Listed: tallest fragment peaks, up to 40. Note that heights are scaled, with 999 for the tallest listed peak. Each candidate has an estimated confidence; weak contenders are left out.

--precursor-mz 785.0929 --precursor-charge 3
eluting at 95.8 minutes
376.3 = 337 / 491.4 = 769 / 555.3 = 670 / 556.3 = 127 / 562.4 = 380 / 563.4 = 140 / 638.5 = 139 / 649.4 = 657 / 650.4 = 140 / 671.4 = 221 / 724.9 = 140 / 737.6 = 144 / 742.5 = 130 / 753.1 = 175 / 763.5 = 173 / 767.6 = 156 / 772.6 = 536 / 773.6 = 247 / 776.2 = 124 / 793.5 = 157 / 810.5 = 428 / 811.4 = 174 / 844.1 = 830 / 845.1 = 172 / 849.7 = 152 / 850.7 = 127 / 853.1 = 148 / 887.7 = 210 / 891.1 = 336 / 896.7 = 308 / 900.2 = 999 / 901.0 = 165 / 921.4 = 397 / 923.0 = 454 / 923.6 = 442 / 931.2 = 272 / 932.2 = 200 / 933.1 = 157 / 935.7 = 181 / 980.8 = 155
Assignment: LEVAAAPGTPAQPVAMSLSADK(tmt)
Match confidence: strong, 90%
Elemental formula: C100[13C]4H174N25[15N]O33S | Mass error: +0.3 ppm | Bonds covered: 8 of 21 | Protein match: COMM domain-containing protein 4 (COMMD4, Q9H0A8)
Peak assignments:
376.3 = 337 "y1" / 491.4 = 769 "y2" / 555.3 = 670 "b6" / 556.3 = 127 "b6 13C" / 562.4 = 380 "y3" / 563.4 = 140 "y3 13C" / 638.5 = 139 "none" / 649.4 = 657 "y4" / 650.4 = 140 "y4 13C" / 671.4 = 221 "none" / 724.9 = 140 "none" / 737.6 = 144 "none" / 742.5 = 130 "none" / 753.1 = 175 "b16^2+" / 763.5 = 173 "y13-H2O^2+" / 767.6 = 156 "none" / 772.6 = 536 "y13^2+" / 773.6 = 247 "none" / 776.2 = 124 "none" / 793.5 = 157 "none" / 810.5 = 428 "b9" / 811.4 = 174 "b9 13C" / 844.1 = 830 "b18-H2O^2+" / 845.1 = 172 "none" / 849.7 = 152 "none" / 850.7 = 127 "none" / 853.1 = 148 "b18^2+" / 887.7 = 210 "b19-H2O^2+" / 891.1 = 336 "none" / 896.7 = 308 "b19^2+" / 900.2 = 999 "y16^2+" / 901.0 = 165 "none" / 921.4 = 397 "none" / 923.0 = 454 "b20-H2O^2+" / 923.6 = 442 "none" / 931.2 = 272 "none" / 932.2 = 200 "none" / 933.1 = 157 "none" / 935.7 = 181 "y17^2+" / 980.8 = 155 "none"

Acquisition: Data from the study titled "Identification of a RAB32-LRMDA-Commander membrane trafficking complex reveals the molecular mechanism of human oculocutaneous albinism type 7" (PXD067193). In terms of species, the sample is from Homo sapiens. Sample details: material: GFP-trap pulldown from cultured cells; treatment: GFP-trap pull-down; method: TMT 10plex, high-pH fractionated, SPS-MS3, Proteome Discoverer result file. The proteins had been digested by trypsin. Fragmentation type: CID. Fragment tolerance: 0.5 m/z.